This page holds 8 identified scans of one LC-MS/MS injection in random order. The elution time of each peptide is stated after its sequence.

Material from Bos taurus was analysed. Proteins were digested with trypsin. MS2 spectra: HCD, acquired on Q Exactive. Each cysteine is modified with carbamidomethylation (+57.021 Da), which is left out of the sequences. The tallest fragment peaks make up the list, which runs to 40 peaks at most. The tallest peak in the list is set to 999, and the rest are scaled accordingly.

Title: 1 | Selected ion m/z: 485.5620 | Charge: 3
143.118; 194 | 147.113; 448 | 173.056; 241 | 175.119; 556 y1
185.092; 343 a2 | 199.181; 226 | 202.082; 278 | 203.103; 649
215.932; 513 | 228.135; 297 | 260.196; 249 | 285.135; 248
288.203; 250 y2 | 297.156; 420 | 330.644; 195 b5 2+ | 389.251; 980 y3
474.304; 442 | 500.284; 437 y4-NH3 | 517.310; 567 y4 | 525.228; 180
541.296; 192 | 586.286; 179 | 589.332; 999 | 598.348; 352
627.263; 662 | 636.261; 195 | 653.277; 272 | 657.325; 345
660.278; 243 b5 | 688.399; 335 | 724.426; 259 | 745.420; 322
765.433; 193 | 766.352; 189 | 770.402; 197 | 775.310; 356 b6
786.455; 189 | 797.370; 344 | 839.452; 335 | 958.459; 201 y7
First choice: DPFHYDYQTLR (secure, 99%)
Likely co-fragmented peptide: QHQMQLVDSIVR [z=3] - y4 474.304, b4 525.228, y5 589.332, y6 688.399
Elution time: 59.4 minutes

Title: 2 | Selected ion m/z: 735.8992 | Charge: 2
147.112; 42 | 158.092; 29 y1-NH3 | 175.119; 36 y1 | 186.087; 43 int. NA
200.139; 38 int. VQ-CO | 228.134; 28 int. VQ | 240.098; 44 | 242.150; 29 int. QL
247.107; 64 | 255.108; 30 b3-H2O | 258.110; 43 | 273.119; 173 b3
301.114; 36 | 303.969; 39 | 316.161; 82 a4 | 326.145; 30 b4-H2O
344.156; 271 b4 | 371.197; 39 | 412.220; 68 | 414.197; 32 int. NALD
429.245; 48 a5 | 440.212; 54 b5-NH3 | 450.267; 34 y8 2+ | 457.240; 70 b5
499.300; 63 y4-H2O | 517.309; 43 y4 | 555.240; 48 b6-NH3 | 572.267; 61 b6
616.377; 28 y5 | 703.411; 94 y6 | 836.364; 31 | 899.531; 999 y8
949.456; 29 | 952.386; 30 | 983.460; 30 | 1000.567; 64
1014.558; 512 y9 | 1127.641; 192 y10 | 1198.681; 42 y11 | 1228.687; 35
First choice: ASNALDPVSVQLTR (secure, 99%)
Elution time: 64.5 minutes

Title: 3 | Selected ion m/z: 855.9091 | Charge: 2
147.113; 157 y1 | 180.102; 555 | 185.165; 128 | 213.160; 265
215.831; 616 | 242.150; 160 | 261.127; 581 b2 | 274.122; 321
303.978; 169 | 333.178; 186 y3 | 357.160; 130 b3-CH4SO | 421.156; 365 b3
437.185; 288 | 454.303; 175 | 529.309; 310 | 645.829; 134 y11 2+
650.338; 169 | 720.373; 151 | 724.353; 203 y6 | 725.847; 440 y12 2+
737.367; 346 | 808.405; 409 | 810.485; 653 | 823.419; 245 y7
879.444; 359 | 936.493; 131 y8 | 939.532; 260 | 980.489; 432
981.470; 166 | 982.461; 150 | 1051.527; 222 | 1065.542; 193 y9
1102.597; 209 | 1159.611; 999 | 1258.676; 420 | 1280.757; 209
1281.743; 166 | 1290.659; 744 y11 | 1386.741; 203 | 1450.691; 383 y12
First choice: LM(ox)CPQEIVDYIADK (secure, 99%)
Likely co-fragmented peptide: LCYVALDFEQEM(ox)ATAASSSSLEK [z=3] - b2 274.122, b3 437.185, y6 650.338, b6 720.373, y7 737.367, y8 808.405, y9 879.444, y10 980.489, y11 1051.527
Elution time: 85.9 minutes

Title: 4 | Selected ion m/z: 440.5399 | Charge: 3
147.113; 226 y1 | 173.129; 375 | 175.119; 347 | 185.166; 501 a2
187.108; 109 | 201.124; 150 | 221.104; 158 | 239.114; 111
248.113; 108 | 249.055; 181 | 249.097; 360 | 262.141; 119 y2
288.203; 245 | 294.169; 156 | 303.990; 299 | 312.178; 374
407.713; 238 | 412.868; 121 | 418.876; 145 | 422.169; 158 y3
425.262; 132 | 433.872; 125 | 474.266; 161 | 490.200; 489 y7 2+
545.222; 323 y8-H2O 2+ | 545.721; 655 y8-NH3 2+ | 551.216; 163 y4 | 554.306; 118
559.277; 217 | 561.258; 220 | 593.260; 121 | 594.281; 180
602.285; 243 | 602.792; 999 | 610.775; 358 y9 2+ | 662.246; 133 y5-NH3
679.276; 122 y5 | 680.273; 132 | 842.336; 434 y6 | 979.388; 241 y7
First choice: VLQHYQECDK (secure, 99%)
Elution time: 18.8 minutes

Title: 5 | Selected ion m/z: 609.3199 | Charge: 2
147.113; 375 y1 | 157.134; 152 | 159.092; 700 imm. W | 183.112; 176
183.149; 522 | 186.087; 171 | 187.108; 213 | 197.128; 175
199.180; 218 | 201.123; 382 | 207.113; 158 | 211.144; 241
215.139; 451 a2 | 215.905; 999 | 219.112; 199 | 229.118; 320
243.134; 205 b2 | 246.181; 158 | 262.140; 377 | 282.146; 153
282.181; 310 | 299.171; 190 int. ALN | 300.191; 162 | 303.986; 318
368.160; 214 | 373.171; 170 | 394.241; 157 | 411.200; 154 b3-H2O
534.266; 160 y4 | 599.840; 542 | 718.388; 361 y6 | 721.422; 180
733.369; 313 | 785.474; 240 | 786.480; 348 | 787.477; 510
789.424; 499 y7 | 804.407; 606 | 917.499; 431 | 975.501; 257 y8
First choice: ELWAALNSWK (secure, 99%)
Elution time: 90.7 minutes

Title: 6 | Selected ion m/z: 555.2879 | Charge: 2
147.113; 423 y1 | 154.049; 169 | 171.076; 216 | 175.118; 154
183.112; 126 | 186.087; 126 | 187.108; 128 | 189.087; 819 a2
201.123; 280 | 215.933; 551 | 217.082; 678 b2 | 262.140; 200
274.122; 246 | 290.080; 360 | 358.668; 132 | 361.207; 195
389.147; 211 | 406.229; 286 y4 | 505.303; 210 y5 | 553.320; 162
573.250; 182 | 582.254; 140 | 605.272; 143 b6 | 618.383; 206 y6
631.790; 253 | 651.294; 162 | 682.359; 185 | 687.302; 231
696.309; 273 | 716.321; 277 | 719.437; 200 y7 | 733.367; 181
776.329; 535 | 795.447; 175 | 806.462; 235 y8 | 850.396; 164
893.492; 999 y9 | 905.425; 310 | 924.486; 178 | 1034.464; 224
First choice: SESSTLVTASK (secure, 99%)
Elution time: 24.7 minutes

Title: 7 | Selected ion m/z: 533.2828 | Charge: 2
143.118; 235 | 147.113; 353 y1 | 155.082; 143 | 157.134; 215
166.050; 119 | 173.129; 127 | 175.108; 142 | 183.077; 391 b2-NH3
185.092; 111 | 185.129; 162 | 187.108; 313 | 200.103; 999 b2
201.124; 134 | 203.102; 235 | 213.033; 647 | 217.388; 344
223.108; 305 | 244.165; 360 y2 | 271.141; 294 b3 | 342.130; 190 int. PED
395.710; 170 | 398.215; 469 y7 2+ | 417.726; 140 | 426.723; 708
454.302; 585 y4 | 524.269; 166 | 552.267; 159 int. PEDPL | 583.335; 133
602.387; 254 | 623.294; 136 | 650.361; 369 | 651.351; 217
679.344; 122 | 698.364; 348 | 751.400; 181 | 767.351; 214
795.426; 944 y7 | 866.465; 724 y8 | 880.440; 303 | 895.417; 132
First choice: AQAPEDPLPK (secure, 99%)
Elution time: 35.2 minutes

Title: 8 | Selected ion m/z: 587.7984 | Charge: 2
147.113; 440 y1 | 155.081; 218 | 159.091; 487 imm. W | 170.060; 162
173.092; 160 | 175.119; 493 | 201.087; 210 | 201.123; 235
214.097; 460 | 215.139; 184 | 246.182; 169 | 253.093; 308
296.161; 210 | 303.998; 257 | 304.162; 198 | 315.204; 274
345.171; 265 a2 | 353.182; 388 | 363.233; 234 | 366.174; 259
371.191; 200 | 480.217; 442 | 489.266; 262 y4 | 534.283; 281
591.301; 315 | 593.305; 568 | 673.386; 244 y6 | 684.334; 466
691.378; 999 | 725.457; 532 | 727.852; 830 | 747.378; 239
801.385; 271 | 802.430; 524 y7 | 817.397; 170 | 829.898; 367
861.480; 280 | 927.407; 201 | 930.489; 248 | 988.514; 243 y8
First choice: WWEAIDVQK (secure, 98%)
Elution time: 71.5 minutes